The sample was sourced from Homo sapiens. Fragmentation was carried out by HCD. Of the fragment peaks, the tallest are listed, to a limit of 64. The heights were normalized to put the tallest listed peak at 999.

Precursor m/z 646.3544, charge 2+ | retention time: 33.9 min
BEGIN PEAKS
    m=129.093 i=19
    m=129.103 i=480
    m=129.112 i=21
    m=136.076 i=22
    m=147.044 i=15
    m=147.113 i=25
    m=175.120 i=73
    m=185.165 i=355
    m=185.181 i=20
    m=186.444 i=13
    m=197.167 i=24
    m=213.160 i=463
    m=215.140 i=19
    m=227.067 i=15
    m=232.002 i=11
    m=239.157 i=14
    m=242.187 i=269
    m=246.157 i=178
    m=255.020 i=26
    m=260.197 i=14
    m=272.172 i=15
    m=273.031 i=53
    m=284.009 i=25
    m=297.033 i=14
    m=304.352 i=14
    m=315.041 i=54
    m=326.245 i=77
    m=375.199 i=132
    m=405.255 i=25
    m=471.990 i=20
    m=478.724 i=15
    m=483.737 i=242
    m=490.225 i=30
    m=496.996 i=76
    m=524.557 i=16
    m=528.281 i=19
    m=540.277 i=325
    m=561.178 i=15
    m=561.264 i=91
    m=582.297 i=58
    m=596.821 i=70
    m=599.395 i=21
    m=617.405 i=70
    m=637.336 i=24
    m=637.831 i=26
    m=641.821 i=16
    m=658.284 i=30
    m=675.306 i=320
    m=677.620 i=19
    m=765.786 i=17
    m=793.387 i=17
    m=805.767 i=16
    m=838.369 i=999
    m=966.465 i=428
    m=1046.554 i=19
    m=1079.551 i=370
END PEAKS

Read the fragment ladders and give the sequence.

The precursor at m/z 646.3544, charge 2+, has a neutral mass of 1290.694 Da.

y series read C-terminus first; origin at water plus a proton (19.018):
y1 175.120: +156.102 = R
y2 246.157: +71.037 = A
y3 375.199: +129.042 = E
y4 490.225: +115.026 = D
y5 561.264: +71.039 = A
y6 675.306: +114.042 = N
y7 838.369: +163.063 = Y
y8 966.465: +128.096 = K
y9 1079.551: +113.086 = L/I
Last y ion to MH+: 212.15 = maybe L/I + V; order not shown

The b series goes from the N-terminus, and its starting value is a proton (1.007):
b2 213.160: +212.153 = maybe L/I + V; order not shown
b3 326.245: +113.085 = L/I
b5 617.405: +291.160 = maybe K + Y; order not shown
b ion 1046.554: +429.149 = a gap of unknown composition
(MH+ - H2O) less the final b ion: 227.14 = maybe A + R, or L/I + N, or Q + V; order not shown

What the steps support is <gap 212.153>LKYNADEAR; they leave the rest open. Read L as L or I.

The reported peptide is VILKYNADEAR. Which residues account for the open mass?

The gap of 212.153 is VI, calculated 212.152.
Total: 1290.693 Da calculated, 1290.694 Da from the precursor.

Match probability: 99%
Identified fragments:
838.37 → y7
213.16 → b2
966.47 → y8
1079.55 → y9
185.17 → a2
540.28 → y9^2
675.31 → y6
242.19 → internal-LK
483.74 → y8^2
246.16 → y2
375.20 → y3
561.26 → y5
326.25 → b3
175.12 → y1
596.82 → y10^2
617.41 → b5
658.28 → y6-17
490.23 → y4
136.08 → immonium Y
599.40 → b5-18
1046.55 → b9